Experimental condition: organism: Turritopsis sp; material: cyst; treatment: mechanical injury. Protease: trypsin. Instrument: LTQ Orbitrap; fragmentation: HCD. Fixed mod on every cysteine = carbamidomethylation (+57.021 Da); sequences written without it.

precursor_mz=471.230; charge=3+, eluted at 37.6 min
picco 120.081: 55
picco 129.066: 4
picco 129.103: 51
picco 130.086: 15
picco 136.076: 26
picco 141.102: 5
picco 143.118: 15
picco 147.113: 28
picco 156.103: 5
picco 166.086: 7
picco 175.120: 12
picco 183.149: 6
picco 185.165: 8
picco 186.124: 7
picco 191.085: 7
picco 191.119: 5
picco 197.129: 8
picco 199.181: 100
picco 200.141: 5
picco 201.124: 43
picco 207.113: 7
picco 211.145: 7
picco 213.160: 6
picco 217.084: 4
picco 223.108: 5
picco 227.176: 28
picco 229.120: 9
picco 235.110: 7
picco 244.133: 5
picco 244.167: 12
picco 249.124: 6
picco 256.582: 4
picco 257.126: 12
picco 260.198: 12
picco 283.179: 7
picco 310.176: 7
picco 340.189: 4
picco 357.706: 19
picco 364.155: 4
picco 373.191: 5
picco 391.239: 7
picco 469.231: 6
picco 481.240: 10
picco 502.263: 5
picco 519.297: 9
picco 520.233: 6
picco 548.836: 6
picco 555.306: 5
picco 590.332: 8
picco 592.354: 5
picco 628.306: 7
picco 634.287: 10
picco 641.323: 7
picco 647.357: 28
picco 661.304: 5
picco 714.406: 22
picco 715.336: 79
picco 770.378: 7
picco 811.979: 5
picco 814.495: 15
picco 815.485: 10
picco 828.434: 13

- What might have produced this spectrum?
  #1 DKFENMGAQMLK | 0.99

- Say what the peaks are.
  immonium F = 120.081, y1-18 = 129.103, y1-17 = 130.086, y1 = 147.113, b2 = 244.133, GAQ internal = 257.126, y2 = 260.198, b3-18 = 373.191, y3 = 391.239, y4 = 519.297, y5 = 590.332, b5 = 634.287, y6 = 647.357

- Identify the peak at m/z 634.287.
  The peak at m/z 634.287 comes from b5, that is, the first 5 residues (DKFEN), charge 1+.

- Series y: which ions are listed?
  y1, y2, y3, y4, y5 and y6.

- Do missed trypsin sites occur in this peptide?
  The count is 1, after K2.

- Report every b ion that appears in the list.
  b2 and b5.